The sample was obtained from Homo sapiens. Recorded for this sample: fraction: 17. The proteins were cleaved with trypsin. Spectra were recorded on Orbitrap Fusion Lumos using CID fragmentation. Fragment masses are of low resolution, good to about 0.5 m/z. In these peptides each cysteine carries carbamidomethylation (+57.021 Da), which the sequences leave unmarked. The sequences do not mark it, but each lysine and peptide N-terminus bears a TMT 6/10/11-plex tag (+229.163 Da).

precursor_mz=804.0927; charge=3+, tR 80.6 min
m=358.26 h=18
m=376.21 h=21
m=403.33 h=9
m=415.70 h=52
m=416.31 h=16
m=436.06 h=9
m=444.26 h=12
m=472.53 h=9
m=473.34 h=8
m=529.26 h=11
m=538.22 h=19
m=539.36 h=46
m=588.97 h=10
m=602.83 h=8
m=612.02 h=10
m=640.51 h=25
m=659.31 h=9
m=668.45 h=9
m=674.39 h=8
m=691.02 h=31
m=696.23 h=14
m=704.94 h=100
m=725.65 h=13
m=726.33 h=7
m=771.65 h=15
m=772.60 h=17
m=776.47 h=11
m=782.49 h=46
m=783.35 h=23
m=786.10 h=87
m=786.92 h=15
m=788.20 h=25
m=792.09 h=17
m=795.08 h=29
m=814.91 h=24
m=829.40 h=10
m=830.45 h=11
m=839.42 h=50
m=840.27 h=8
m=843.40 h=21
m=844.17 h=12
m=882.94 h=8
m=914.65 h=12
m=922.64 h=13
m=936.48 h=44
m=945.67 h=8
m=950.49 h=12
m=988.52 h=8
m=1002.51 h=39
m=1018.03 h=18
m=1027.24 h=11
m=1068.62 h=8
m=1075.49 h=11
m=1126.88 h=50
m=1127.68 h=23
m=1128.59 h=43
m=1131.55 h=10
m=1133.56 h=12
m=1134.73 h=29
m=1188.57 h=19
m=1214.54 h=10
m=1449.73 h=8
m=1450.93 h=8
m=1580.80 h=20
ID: QKDGTSFGEYGGWYK (confidence 0.99)
Modified residues: only the fixed ones
Molecular formula: C103[13C]12H167N22[15N]3O31
Calculated mass: 2409.2573 Da
Intensity explained: 58%
Cleavages seen: 13 of 14
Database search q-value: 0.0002
Measured neutral mass: 2409.256 Da
Residues whose order the peaks leave open: K2-D3
Peak labels: y1 at 376.21 | b3^2+ at 415.70 | b4^2+ at 444.26 | b6^2+ at 538.22 | y2 at 539.36 | b7-H2O^2+ at 602.83 | b7^2+ at 612.02 | b8^2+ at 640.51 | y9-H2O^2+ at 659.31 | y9^2+ at 668.45 | b9^2+ at 704.94 | y4 at 782.49 | y4 iso1 at 783.35 | b10^2+ at 786.10 | b11^2+ at 814.91 | b3 at 830.45 | y5 at 839.42 | y5 iso1 at 840.27 | b12^2+ at 843.40 | b13^2+ at 936.48 | b5 at 988.52 | y6 at 1002.51 | b14^2+ or y14-H2O^2+ at 1018.03 | y14^2+ at 1027.24 | b6 at 1075.49 | y7 at 1131.55 | y8 at 1188.57 | y12 at 1580.80